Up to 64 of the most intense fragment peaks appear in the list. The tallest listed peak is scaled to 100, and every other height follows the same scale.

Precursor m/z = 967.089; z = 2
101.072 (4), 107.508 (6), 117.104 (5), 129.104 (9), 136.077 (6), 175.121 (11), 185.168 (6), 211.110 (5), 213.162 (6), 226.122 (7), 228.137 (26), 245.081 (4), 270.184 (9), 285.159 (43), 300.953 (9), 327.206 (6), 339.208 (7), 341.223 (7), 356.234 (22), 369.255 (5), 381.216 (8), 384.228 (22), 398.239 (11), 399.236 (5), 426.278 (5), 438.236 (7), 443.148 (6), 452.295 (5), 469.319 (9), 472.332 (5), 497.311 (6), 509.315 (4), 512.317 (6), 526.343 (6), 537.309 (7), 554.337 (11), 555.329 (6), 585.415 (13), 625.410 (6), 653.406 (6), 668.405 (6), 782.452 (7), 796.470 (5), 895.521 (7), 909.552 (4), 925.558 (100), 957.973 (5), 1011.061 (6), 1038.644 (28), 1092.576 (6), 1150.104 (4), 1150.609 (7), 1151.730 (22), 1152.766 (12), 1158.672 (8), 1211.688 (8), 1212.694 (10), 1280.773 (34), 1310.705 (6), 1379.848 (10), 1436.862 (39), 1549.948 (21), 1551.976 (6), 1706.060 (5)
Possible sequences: {"VQGVLGVELLPQDIALIR": "confident"}
Mods: none; Chemical formula: C88H153N23O25; Calculated mass: 1932.1408 Da; Matched intensity: 71%; Source protein: RibT protein, riboflavin biosynthesis acetyltransferase (GNAT) family (C122C_0579, A0A9Q3XVY3); Residues: 53-70; Organism: Leuconostoc gasicomitatum; Residues whose order the peaks leave open: V1-Q2, P11-D13, A15-I17
Identified fragments:
101.072 4 Q immonium
107.508 6 n/a
117.104 5 n/a
129.104 9 n/a
136.077 6 n/a
175.121 11 y1
185.168 6 internal-VL-CO
211.110 5 b2-NH3
213.162 6 internal-VL
226.122 7 internal-PQ
228.137 26 b2
245.081 4 n/a
270.184 9 internal-GVL
285.159 43 b3
300.953 9 n/a
327.206 6 internal-GVLG
339.208 7 internal-LPQ
341.223 7 n/a
356.234 22 a4
369.255 5 internal-VLGV
381.216 8 n/a
384.228 22 b4
398.239 11 n/a
399.236 5 n/a
426.278 5 n/a
438.236 7 n/a
443.148 6 n/a
452.295 5 internal-LLPQ
469.319 9 a5
472.332 5 y4
497.311 6 b5
509.315 4 n/a
512.317 6 n/a
526.343 6 a6
537.309 7 b6-NH3
554.337 11 b6
555.329 6 n/a
585.415 13 y5
625.410 6 a7
653.406 6 b7
668.405 6 n/a
782.452 7 b8
796.470 5 n/a
895.521 7 n/a
909.552 4 n/a
925.558 100 y8
957.973 5 n/a
1011.061 6 n/a
1038.644 28 y9
1092.576 6 n/a
1150.104 4 n/a
1150.609 7 n/a
1151.730 22 y10
1152.766 12 n/a
1158.672 8 n/a
1211.688 8 n/a
1212.694 10 n/a
1280.773 34 y11
1310.705 6 n/a
1379.848 10 y12
1436.862 39 y13
1549.948 21 y14
1551.976 6 n/a
1706.060 5 n/a

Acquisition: Sample details: material: bacterial cells; medium: meat simulation medium; time: exponential growth phase. The protease used was trypsin. How were the spectra acquired? On Q Exactive HF-X, using HCD.